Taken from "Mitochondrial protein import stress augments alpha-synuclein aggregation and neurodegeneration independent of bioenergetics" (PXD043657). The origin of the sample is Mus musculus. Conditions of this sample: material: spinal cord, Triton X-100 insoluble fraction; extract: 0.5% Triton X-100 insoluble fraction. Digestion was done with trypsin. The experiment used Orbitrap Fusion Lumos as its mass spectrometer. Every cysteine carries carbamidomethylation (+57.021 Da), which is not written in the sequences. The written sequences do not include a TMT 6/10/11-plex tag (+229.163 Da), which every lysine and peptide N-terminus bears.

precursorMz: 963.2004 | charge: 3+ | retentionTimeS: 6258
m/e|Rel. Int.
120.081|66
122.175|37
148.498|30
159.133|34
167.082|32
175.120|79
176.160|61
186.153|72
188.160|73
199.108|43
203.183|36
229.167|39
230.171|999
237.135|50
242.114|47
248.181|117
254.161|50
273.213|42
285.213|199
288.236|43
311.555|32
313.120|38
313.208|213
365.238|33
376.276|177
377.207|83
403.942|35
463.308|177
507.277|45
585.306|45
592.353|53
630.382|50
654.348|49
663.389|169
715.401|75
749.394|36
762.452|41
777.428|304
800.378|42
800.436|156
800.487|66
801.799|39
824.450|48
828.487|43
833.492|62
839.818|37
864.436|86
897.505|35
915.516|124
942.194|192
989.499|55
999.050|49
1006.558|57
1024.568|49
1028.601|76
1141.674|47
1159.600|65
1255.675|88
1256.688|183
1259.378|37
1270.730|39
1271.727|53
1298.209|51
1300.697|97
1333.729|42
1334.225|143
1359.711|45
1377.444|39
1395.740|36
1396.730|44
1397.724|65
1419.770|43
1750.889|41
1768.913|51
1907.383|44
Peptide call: M(ox)PTFGLSLLEPRPSGPEAVAESK [90%]
Precursor mass error: +7.9 ppm | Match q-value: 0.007 | Observed mass: 2886.579 Da | Order not shown by the fragments: P2-E10, P11-R12, P13-E17
Ions assigned:
- F immonium, 120.081
- whole tag, 230.171
- y1, 376.276
- b1, 377.207
- y2, 463.308
- y3, 592.353
- y4, 663.389
- b5-CH4SO, 715.401
- y5, 762.452
- y13++, 777.428
- b6-CH4SO, 828.487
- y6, 833.492
- b7-CH4SO, 915.516
- b8-CH4SO, 1028.601
- b10-CH4SO, 1270.730
- b10-CH4SO 13C, 1271.727
- y11, 1300.697